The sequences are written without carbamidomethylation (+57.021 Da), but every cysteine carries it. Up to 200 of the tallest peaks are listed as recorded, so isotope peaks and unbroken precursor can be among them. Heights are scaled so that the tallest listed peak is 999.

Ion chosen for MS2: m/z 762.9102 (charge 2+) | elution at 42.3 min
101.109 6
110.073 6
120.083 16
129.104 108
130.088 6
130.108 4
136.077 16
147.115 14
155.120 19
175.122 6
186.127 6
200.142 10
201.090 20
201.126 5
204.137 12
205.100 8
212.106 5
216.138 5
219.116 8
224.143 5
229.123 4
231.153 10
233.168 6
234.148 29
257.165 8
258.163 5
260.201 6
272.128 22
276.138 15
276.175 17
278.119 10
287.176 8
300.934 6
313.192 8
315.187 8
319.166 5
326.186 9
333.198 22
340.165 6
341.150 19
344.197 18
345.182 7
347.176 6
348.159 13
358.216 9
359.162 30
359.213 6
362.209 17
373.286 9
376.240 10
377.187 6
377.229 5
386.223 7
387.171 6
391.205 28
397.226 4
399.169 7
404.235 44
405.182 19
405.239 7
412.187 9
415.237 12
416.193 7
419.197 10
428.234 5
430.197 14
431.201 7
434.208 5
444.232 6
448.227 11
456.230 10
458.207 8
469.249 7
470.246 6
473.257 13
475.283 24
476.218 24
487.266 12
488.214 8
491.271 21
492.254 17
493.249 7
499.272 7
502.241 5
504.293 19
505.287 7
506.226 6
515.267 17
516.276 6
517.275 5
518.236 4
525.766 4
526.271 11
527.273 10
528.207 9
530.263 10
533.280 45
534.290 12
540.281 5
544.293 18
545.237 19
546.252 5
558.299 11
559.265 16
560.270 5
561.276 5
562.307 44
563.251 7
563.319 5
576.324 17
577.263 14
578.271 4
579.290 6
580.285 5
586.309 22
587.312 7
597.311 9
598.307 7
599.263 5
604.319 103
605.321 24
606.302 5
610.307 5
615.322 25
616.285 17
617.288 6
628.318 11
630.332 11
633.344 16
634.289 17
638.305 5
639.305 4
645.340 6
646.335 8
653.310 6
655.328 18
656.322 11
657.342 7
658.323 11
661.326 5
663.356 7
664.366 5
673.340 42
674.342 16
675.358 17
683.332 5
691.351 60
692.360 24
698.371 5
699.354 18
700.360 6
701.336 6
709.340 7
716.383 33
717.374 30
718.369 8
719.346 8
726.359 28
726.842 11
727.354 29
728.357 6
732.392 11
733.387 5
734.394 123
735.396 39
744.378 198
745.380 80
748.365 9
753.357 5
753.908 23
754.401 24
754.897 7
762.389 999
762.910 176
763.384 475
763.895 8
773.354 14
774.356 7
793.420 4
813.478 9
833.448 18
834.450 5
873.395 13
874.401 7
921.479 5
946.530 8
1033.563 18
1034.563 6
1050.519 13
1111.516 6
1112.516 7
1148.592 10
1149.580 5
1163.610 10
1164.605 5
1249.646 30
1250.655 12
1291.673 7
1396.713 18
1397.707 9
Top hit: KFTDSLTQEIQSK (prob. 0.99)
Modifications: none
Formula: C66H109N17O24
Monoisotopic mass: 1523.7831 Da
Precursor mass error: +14.9 ppm
Matched intensity: 17%
Source protein: HPr kinase/phosphorylase (hprK, A0A2X0QPX5)
Location: 296-308
Species: Brochothrix thermosphacta
Fragment ions: 101.11: a1 | 120.08: Imm-F | 129.10: y1-H2O | 130.09: y1-NH3 | 130.11: y1-H2O 13C | 147.12: y1 | 216.14: y2-H2O | 234.15: y2 | 258.16: b2-H2O | 276.18: b2 | 341.15: internal TQE-H2O | 344.20: y3-H2O | 345.18: y3-NH3 | 359.16: internal TQE | 359.21: b3-H2O | 362.21: y3 | 377.23: b3 | 492.25: b4 | 525.77: b9++ | 579.29: b5 | 646.34: b11++ | 732.39: y6 | 753.91: p-H2O++ | 754.40: p-NH3++ | 754.90: p-NH3++ 13C | 762.91: p++ | 793.42: b7 | 833.45: y7 | 834.45: y7 13C | 921.48: b8 | 946.53: y8 | 1033.56: y9 | 1034.56: y9 13C | 1050.52: b9 | 1148.59: y10 | 1163.61: b10 | 1164.61: b10 13C | 1249.65: y11 | 1250.66: y11 13C | 1291.67: b11 | 1396.71: y12 | 1397.71: y12 13C

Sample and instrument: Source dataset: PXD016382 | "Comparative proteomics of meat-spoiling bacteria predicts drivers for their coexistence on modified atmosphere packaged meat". The sample: material: bacterial cells; medium: meat simulation medium; time: exponential growth phase. Enzymatic digestion was performed using trypsin. Which instrument and fragmentation? Q Exactive HF-X and HCD.